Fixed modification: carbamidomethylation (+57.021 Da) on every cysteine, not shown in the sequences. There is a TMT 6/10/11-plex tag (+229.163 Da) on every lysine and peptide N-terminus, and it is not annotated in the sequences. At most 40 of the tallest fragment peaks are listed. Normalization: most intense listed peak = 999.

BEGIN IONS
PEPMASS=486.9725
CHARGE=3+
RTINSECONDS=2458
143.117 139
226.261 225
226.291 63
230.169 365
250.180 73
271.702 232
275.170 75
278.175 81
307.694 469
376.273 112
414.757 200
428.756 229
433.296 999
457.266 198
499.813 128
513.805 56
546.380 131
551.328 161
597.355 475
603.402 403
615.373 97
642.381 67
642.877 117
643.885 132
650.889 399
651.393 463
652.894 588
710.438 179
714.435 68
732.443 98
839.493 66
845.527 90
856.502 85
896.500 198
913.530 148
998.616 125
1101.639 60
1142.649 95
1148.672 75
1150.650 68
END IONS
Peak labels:
376.27  y1
433.30  y2
546.38  y3
603.40  y4
732.44  y5
845.53  y6
250.18  b2²⁺
307.69  b3²⁺
856.50  b5
428.76  b5²⁺
913.53  b6
457.27  b6²⁺
513.81  b7²⁺
714.44  y5-H2O
414.76  y6-NH3²⁺
597.36  b3-NH3
710.44  b4-NH3
896.50  b6-NH3
230.17  intact tag
Proposed peptide: LRDLEGIGK (confidence 99%)
Theoretical neutral mass: 1457.8972 Da
Error: -1.0 ppm
Share of listed intensity explained: 57%
Bonds covered: 7 of 8
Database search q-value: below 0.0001
Source protein: Dystonin (DST, Q03001)
Protein's organism: Homo sapiens
Measured neutral mass: 1457.896 Da

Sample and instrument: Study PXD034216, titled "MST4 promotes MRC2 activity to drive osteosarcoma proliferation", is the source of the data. The sample derives from Homo sapiens. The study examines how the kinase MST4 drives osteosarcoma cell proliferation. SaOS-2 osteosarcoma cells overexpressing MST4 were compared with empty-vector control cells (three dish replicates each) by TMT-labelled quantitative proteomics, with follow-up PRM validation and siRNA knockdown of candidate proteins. Conditions of this sample: strain: SaOS-2; material: osteosarcoma cells; tmt mix: MST4 overexpression and empty vector control, three replicates each. The enzyme used for digestion was trypsin. Instrument: Orbitrap Fusion (fragmentation by HCD).